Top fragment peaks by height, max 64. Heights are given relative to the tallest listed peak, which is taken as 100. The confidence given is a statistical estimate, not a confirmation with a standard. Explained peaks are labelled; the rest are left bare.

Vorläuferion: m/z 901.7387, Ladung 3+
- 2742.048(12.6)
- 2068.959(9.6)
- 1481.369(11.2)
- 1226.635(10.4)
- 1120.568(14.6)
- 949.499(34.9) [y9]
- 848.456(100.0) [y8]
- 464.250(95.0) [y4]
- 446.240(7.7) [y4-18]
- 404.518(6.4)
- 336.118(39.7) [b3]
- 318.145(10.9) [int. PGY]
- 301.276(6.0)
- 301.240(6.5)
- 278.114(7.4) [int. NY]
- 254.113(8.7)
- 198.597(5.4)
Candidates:
  DGYMQNGYYGSLQNYTPSSLPGYK - toss-up
Precursor neutral mass: 2702.194 Da

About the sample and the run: The sample: organism: Helicobacter pylori. The protein sample was treated with trypsin for digestion.